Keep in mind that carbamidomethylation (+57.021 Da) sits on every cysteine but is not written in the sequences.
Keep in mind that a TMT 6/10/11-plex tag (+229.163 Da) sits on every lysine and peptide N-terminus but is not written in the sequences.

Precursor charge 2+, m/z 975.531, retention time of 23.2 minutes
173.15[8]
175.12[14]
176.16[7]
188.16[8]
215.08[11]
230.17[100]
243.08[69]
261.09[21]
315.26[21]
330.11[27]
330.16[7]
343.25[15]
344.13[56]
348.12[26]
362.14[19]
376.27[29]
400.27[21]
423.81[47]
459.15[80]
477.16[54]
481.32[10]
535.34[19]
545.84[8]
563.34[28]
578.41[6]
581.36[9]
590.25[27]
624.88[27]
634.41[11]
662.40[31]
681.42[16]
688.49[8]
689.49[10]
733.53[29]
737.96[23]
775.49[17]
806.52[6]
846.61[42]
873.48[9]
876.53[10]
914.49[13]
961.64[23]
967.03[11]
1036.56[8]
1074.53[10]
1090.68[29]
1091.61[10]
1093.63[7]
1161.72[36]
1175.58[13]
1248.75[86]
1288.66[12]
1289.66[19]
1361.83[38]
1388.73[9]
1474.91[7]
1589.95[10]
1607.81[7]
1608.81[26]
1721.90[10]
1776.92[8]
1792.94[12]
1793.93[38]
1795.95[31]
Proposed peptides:
#1 LGYVLTCPSNLGTGLR (99%)
Formula: C83[13C]4H145N22[15N]O25S; Calculated mass: 1949.0607 Da; Intensity explained: 24%; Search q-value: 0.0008; Order not fixed by the main ion series: P8-L15
Assigned peaks:
173.15[8] (none)
175.12[14] (y1)
176.16[7] (none)
188.16[8] (none)
215.08[11] (none)
230.17[100] (tag ion)
243.08[69] (none)
261.09[21] (none)
315.26[21] (a1)
330.11[27] (none)
330.16[7] (none)
343.25[15] (b1)
344.13[56] (none)
348.12[26] (none)
362.14[19] (none)
376.27[29] (none)
400.27[21] (b2)
423.81[47] (none)
459.15[80] (none)
477.16[54] (none)
481.32[10] (none)
535.34[19] (a3)
545.84[8] (none)
563.34[28] (b3)
578.41[6] (none)
581.36[9] (none)
590.25[27] (none)
624.88[27] (none)
634.41[11] (a4)
662.40[31] (b4)
681.42[16] (none)
688.49[8] (none)
689.49[10] (none)
733.53[29] (none)
737.96[23] (none)
775.49[17] (b5)
806.52[6] (none)
846.61[42] (none)
873.48[9] (none)
876.53[10] (b6)
914.49[13] (y9)
961.64[23] (none)
967.03[11] (none)
1036.56[8] (b7)
1074.53[10] (y10)
1090.68[29] (none)
1091.61[10] (none)
1093.63[7] (none)
1161.72[36] (none)
1175.58[13] (y11)
1248.75[86] (none)
1288.66[12] (y12)
1289.66[19] (none)
1361.83[38] (none)
1388.73[9] (none)
1474.91[7] (none)
1589.95[10] (none)
1607.81[7] (y15)
1608.81[26] (none)
1721.90[10] (none)
1776.92[8] (none)
1792.94[12] (none)
1793.93[38] (none)
1795.95[31] (none)

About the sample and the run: The sample was digested using trypsin. Ion dissociation was performed by HCD.